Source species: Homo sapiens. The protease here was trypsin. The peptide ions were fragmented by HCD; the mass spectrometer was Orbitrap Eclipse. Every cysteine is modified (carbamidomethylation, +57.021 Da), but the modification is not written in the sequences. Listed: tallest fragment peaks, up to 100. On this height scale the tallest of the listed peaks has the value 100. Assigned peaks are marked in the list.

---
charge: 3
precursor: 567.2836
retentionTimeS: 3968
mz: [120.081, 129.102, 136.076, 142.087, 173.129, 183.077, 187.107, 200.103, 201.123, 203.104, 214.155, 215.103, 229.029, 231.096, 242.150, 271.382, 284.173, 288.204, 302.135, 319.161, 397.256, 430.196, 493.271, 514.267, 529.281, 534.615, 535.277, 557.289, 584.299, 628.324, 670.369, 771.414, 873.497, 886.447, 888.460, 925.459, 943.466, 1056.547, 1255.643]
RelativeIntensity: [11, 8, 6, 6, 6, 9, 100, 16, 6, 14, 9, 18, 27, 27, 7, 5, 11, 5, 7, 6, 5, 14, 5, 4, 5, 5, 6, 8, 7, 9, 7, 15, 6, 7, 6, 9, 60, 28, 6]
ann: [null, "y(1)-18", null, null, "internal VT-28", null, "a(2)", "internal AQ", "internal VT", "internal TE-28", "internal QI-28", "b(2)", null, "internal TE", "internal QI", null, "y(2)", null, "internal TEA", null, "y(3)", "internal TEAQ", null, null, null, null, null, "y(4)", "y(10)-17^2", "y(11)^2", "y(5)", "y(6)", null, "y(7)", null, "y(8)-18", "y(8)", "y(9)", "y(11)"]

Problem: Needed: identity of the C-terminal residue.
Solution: The residue is lysine (K).

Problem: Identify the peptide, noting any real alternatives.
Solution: DVTEAQIGDTLCLHK
Estimated probability: 99%
Not ruled out: none close

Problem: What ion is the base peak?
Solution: Ion a(2) is the peak at m/z 187.107: the first 2 residues (DV), charge 1+, minus CO.